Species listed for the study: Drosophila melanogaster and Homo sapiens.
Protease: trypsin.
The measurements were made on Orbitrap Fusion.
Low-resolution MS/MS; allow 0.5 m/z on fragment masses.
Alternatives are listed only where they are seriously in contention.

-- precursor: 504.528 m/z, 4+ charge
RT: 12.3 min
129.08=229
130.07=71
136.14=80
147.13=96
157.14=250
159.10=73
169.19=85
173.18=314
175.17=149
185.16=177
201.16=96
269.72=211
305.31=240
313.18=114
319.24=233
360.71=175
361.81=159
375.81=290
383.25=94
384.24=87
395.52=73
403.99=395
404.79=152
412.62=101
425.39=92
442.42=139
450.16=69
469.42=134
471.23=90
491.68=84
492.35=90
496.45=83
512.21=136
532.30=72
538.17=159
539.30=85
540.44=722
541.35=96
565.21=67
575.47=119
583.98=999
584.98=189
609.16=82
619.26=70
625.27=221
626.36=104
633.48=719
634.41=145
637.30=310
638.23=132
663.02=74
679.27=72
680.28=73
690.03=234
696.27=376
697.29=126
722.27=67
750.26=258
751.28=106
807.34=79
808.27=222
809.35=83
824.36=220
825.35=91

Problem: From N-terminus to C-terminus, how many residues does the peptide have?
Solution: Residues: 17.

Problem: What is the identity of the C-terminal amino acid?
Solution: Arginine (R).

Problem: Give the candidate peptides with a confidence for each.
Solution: {"HRDEVLVSPVQQRPQAR": 0.99}

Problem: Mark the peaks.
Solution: 175.17 [y1+] | 471.23 [y4+] | 442.42 [y7++] | 491.68 [y8++] | 540.44 [y9++] | 583.98 [y10++] | 633.48 [y11++] | 690.03 [y12++] | 538.17 [b4+] | 269.72 [b4++] | 637.30 [b5+] | 319.24 [b5++] | 750.26 [b6+] | 375.81 [b6++] | 425.39 [b7++] | 157.14 [y1-H2O+] | 619.26 [b5-H2O+] | 722.27 [a6+] | 638.23 [b5+ isotope] | 751.28 [b6+ isotope]